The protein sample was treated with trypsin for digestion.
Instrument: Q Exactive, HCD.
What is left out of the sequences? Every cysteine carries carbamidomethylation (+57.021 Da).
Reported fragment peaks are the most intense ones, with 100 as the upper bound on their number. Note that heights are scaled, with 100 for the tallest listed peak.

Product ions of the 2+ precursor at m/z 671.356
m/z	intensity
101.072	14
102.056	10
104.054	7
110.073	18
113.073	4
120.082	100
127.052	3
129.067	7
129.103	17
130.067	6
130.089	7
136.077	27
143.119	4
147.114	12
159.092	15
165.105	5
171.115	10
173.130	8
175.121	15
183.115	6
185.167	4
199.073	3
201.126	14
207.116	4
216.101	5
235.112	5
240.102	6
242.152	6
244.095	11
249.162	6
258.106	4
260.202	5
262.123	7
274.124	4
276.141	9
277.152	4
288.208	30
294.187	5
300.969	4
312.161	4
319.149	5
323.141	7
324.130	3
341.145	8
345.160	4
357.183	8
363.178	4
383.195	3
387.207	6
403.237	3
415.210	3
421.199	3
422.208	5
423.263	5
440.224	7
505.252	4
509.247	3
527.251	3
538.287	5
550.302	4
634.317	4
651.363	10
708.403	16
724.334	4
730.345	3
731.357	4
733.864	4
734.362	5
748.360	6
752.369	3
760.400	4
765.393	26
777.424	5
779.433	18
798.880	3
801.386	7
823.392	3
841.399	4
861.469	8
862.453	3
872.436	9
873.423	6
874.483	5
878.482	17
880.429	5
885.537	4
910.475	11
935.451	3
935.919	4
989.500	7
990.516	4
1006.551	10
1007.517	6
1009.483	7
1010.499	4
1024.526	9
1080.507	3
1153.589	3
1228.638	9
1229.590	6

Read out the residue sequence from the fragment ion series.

With m/z 671.356 and charge 2+, the precursor has a neutral mass of 1340.697 Da.

y series from the C-terminal end, starting value H2O + H+ (19.018):
y1 147.114: +128.096 = K
y2 260.202: +113.088 = L/I
y3 423.263: +163.061 = Y
y4 538.287: +115.024 = D
y5 651.363: +113.076 = L/I
y6 708.403: +57.040 = G
y7 779.433: +71.030 = A
y8 910.475: +131.042 = M
y9 1024.526: +114.051 = N
The last y ion falls 317.18 short of MH+, which corresponds to unidentified residues

From a start of one proton (1.007), the b ions read from the N-terminal end:
b2 171.115: +170.108 = tentatively A + V, or G + L/I, order unknown
b 634.317: +463.202 = unidentified residues

Across the two ladders, b 171.115 to the complement of y 1024.526: 147.07 = F

Partial sequence: <gap 170.108>FNMAGLDYLK. Read L as L or I.

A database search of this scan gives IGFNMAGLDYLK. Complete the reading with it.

170.108 = IG (calculated 170.106)
The peptide's calculated mass is 1340.680 Da.

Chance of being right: 99%
Assigned peaks:
ion	m/z
immonium M	104.054
immonium F	120.082
y1-H2O	129.103
y1-NH3	130.089
immonium Y	136.077
a2	143.119
y1	147.114
b2	171.115
AGL internal	242.152
y2	260.202
AGLD internal	357.183
y3	423.263
y4	538.287
b6	634.317
y5	651.363
y6	708.403
y7	779.433
y8	910.475
y9	1024.526
y10-H2O	1153.589